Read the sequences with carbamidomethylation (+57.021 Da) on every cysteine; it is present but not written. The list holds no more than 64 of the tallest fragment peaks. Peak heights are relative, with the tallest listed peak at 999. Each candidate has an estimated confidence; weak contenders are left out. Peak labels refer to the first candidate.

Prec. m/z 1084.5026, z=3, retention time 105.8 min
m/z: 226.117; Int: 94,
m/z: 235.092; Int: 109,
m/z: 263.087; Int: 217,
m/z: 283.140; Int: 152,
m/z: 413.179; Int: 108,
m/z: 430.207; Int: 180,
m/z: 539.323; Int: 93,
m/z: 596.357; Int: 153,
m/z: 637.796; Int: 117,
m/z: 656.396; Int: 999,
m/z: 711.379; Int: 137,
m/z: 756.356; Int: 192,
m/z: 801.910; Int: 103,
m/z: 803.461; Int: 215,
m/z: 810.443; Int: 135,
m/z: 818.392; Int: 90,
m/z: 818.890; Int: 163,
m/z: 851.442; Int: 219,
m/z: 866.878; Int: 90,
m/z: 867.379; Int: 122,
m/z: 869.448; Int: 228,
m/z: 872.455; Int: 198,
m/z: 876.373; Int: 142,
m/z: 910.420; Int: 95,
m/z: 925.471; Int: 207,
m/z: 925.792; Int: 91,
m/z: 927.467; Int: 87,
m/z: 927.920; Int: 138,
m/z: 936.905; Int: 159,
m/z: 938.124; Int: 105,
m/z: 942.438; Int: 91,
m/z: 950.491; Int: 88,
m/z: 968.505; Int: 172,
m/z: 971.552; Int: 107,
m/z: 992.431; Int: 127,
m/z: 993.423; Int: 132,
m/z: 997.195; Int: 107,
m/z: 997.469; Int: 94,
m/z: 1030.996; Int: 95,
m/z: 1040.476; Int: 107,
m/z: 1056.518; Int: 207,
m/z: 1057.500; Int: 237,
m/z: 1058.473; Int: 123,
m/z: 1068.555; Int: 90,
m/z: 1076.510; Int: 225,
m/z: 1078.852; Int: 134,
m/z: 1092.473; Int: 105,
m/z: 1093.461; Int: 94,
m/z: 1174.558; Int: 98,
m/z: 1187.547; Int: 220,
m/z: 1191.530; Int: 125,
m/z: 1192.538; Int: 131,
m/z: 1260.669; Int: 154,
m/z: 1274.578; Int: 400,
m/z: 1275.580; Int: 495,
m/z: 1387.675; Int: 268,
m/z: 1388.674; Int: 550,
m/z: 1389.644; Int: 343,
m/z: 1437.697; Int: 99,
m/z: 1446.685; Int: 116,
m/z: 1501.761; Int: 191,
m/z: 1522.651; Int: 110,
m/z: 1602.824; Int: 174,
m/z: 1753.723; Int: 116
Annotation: 1275.580 -> b12-NH3, 1274.578 -> y11, 1387.675 -> y12, 1187.547 -> y10, 263.087 -> b2, 1056.518 -> y9, 925.471 -> y8, 596.357 -> y5, 876.373 -> b17^2, 711.379 -> y6, 810.443 -> y7, 1192.538 -> b11 isotope, 1191.530 -> b11, 867.379 -> b17-H2O^2, 637.796 -> y11^2, 1522.651 -> b14, 235.092 -> a2, 1092.473 -> b10, 1030.996 -> y19^2
Peptide call: MMVDKDGDVTVTN(+0.98)DGATILSMMDVDHQIAK, 75%; else MMVDKDGDVTVTNDGATILSMMDVDHQIAK with an M+1 precursor, 10%
Deamidation and a 13C precursor both add about 1 Da.

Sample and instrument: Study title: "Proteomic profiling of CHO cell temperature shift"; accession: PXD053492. Material from Cricetulus griseus was analysed. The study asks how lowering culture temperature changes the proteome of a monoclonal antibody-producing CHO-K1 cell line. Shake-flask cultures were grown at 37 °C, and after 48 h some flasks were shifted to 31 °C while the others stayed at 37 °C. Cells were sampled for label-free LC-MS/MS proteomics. Experimental condition: strain: CHO-K1 (monoclonal antibody producing); material: cells; medium: SFM-II; treatment: temperature shift to 31 °C. Cleavage enzyme: trypsin. How were the spectra acquired? On Orbitrap Eclipse, using HCD.